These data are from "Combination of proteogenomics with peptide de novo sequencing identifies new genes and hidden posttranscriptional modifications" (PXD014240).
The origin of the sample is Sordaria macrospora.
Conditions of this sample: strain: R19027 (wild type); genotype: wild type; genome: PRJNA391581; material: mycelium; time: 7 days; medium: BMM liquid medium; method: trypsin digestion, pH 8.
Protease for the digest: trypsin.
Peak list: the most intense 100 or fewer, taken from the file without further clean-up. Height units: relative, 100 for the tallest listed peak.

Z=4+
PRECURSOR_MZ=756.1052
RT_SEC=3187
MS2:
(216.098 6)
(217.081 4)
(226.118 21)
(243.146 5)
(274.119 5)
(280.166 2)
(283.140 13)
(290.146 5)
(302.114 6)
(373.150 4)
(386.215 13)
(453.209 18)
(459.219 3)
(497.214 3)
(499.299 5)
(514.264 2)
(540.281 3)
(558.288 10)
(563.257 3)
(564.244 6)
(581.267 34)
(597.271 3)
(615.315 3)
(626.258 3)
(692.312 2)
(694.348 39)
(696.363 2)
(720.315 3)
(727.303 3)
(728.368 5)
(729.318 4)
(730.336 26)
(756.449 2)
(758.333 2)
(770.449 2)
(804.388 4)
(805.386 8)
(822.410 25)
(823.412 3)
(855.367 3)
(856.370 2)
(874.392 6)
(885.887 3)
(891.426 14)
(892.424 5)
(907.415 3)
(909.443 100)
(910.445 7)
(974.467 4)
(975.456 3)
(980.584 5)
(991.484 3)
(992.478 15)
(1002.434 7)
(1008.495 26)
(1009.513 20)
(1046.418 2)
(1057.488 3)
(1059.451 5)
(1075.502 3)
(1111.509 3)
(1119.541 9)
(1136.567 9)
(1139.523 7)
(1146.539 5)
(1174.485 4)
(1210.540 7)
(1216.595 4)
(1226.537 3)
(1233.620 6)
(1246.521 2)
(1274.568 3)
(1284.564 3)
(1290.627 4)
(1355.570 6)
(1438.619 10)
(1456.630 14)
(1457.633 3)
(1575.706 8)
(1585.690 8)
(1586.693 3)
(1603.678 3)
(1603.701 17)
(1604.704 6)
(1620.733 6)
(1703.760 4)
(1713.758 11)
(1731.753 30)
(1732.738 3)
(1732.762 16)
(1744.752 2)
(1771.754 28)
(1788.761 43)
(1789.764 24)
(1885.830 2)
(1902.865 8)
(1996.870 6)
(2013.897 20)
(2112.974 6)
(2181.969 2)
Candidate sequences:
  SENKVGDPFHDETFQGPQVSQLQYDR [99%]
Intensity explained: 80%
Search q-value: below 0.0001
Organism: Sordaria macrospora
Neutral mass: 3020.392 Da
Fragment matches: int SQ 216.098; b2 217.081; int PQ 226.118; int NK 243.146; int QGP 283.140; y2 290.146; y3 453.209; b4 459.219; int DPFH 497.214; b5-H2O 540.281; b5 558.288; y4-H2O 563.257; y4-NH3 564.244; y4 581.267; b6 615.315; int PFHDE 626.258; y5 694.348; b13-NH3++ 720.315; int PFHDET 727.303; b7 730.336; y6-H2O 804.388; y6-NH3 805.386; y6 822.410; y6 M+1 823.412; b16-H2O++ 885.887; y7-H2O 891.426; y7-H2O M+1 892.424; y7 909.443; y7 M+1 910.445; b9 974.467; y8-NH3 991.484; y8 1008.495; b10 1111.509; y9-NH3 1119.541; y9 1136.567; y19++ 1146.539; y10-NH3 1216.595; b11 1226.537; y10 1233.620; y11 1290.627; b12 1355.570; b13-H2O 1438.619; b13 1456.630; b13 M+1 1457.633; a14 1575.706; b14-H2O 1585.690; b14-H2O M+1 1586.693; b14 1603.701; b14 M+1 1604.704; a15 1703.760; b15-H2O 1713.758; b15 1731.753; b15 M+1 1732.762; b16-NH3 1771.754; b16 1788.761; b16 M+1 1789.764; b17 1885.830; b18-NH3 1996.870; b18 2013.897; b19 2112.974; b20-H2O 2181.969